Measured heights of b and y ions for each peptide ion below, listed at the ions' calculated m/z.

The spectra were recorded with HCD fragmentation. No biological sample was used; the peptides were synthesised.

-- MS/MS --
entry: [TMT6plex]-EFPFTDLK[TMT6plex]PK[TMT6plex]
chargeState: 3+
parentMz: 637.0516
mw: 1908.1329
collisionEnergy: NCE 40
359.213: 61 [b1+]
376.276: 14 [y1+]
415.797: 6 [y3++]
472.339: 55 [y4++]
473.328: 100 [y2+]
506.281: 47 [b2+]
529.852: 3 [y5++]
580.376: 6 [y6++]
603.334: 5 [b3+]
653.910: 4 [y7++]
702.437: 29 [y8++]
718.913: 13 [b8++]
750.402: 6 [b4+]
775.971: 12 [y9++]
830.586: 5 [y3+]
851.450: 4 [b5+]
943.670: 5 [y4+]
966.477: 34 [b6+]
1058.697: 3 [y5+]
1079.561: 8 [b7+]
1159.745: 4 [y6+]
1306.813: 2 [y7+]
1403.866: 2 [y8+]

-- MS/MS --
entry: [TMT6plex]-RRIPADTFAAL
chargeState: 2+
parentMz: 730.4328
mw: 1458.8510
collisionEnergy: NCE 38
132.102: 4 [y1+]
203.139: 5 [y2+]
386.271: 3 [b1+]
412.277: 5 [b5++]
469.790: 100 [b6++]
520.314: 5 [b7++]
542.372: 3 [b2+]
593.848: 12 [b8++]
629.367: 19 [b9++]
655.456: 1 [b3+]
664.885: 10 [b10++]
805.409: 1 [y8+]
1074.594: 2 [y10+]

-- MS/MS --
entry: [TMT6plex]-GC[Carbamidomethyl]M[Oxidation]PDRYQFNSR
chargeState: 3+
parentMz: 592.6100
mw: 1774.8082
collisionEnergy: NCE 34
175.119: 32 [y1+]
262.151: 7 [y2+]
287.192: 4 [b1+]
376.194: 9 [y3+]
407.696: 2 [y6++]
447.222: 21 [b2+]
481.723: 11 [b6++]
485.746: 100 [y7++]
523.262: 29 [y4+]
543.260: 88 [y8++]
591.786: 22 [y9++]
594.258: 24 [b3+]
627.284: 16 [b8++]
651.321: 24 [y5+]
700.818: 9 [b9++]
757.840: 11 [b10++]
801.356: 8 [b11++]
806.337: 10 [b5+]
814.384: 26 [y6+]

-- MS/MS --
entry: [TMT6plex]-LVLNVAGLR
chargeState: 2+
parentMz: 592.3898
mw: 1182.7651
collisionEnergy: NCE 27
175.119: 100 [y1+]
343.254: 99 [b1+]
416.262: 11 [y4+]
442.323: 51 [b2+]
515.330: 8 [y5+]
555.407: 26 [b3+]
629.373: 18 [y6+]
669.450: 19 [b4+]
742.457: 51 [y7+]
768.518: 21 [b5+]
839.555: 33 [b6+]
841.525: 67 [y8+]
896.577: 39 [b7+]
1009.661: 33 [b8+]

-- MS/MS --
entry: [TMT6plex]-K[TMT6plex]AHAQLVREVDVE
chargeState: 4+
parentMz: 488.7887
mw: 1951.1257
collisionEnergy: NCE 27
148.060: 15 [y1+]
247.129: 2 [y2+]
332.211: 2 [b5+++]
398.266: 3 [b3++]
433.784: 2 [b4++]
497.814: 2 [b5++]
497.977: 1 [b9+++]
531.000: 2 [b10+++]
569.342: 100 [b11+++]
602.365: 27 [b12+++]
853.509: 1 [b11++]

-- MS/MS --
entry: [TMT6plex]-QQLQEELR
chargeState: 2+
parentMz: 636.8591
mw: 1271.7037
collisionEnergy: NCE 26
175.119: 21 [y1+]
288.203: 100 [y2+]
358.229: 14 [b1+]
417.246: 19 [y3+]
486.287: 10 [b2+]
599.371: 13 [b3+]
674.347: 6 [y5+]
727.430: 10 [b4+]
787.431: 8 [y6+]
856.473: 21 [b5+]
915.489: 14 [y7+]
985.515: 89 [b6+]
1098.599: 22 [b7+]